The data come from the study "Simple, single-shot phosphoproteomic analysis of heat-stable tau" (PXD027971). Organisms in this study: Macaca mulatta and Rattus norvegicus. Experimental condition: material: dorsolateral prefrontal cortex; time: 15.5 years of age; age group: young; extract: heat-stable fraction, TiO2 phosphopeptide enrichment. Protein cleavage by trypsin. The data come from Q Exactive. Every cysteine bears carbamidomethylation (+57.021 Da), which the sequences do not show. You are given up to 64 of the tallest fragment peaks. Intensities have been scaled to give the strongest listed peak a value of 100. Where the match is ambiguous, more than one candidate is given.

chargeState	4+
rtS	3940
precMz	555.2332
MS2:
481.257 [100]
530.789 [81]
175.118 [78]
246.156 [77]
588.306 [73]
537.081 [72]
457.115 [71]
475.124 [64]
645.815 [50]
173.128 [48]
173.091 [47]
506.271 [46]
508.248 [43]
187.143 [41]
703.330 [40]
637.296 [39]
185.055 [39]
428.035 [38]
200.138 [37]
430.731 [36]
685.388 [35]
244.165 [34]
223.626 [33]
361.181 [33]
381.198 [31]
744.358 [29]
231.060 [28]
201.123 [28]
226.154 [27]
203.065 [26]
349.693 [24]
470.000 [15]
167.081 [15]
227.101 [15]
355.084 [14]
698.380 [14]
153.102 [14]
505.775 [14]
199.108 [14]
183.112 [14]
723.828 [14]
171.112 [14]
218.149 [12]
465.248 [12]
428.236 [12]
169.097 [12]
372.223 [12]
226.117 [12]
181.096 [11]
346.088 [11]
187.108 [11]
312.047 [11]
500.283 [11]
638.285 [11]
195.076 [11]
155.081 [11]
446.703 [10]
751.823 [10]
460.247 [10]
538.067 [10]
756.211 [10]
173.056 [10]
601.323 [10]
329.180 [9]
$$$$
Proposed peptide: TAKDS[Phospho]DDDDDVTVTVDRDR (90%); or T[Phospho]AKDSDDDDDVTVTVDRDR (5%)
Same sequence; the site is what is uncertain.
Theoretical neutral mass: 2216.9070 Da | Precursor mass error: -1.5 ppm | Matched intensity: 37% | Bond coverage: 10 of 18 | Measured neutral mass: 2216.904 Da
What each peak is under the best match:
  175.118 y1
  223.626 y3^2+
  381.198 y6^2+
  430.731 y7^2+
  481.257 y8^2+
  530.789 y9^2+
  588.306 y10^2+
  645.815 y11^2+
  703.330 y12^2+
  173.091 b2
  428.236 y3-H2O
  744.358 y6-NH3
  637.296 y11-NH3^2+
  155.081 b2-H2O
  346.088 DDD internal